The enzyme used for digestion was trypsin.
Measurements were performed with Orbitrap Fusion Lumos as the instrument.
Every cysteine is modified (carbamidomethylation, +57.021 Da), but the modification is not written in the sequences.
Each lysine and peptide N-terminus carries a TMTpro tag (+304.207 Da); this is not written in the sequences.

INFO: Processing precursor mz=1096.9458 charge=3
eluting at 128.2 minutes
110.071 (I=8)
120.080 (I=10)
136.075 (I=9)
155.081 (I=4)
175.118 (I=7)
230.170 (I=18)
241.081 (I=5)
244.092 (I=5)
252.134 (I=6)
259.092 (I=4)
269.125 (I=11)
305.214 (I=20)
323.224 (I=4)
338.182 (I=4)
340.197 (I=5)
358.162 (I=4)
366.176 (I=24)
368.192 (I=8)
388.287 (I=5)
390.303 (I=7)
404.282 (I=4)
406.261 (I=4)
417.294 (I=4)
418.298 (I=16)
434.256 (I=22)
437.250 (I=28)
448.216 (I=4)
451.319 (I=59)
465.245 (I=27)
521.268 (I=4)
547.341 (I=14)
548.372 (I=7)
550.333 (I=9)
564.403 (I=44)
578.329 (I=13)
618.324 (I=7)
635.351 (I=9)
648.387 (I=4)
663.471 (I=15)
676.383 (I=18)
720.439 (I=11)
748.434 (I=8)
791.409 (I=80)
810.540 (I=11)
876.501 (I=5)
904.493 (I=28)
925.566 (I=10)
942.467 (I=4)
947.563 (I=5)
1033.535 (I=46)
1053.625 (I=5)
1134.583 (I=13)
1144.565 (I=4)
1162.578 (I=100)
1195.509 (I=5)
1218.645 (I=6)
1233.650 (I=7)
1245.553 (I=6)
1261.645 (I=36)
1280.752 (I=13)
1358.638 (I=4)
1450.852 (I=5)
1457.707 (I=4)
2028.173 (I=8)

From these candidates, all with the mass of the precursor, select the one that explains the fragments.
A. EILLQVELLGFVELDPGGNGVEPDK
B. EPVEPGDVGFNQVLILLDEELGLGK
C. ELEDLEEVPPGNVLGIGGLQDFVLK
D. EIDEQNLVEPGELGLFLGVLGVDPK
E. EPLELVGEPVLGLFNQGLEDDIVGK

Candidate C. Ion types: b and y; matched: 3 for A, 2 for B, 17 for C, 5 for D and 2 for E.

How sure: 0.99
Interpreted peaks: 451.319 [y1], 564.403 [y2], 663.471 [y3], 810.540 [y4], 925.566 [y5], 1053.625 [y6], 1280.752 [y9], 1450.852 [y11], 2028.173 [y17], 434.256 [b1], 547.341 [b2], 676.383 [b3], 791.409 [b4], 904.493 [b5], 1033.535 [b6], 1162.578 [b7], 1261.645 [b8], 1144.565 [b7-H2O], 406.261 [a1], 648.387 [a3], 876.501 [a5], 1134.583 [a7], 1233.650 [a8], 155.081 [int(PG)], 241.081 [int(EE-H2O)], 244.092 [int(QD)], 252.134 [int(PPG)], 259.092 [int(EE)], 269.125 [int(PGN)], 358.162 [int(LED)], 366.176 [int(PPGN)], 368.192 [int(PGNV)], 465.245 [int(PPGNV)], 578.329 [int(PPGNVL)], 120.080 [immonium F], 305.214 [intact tag]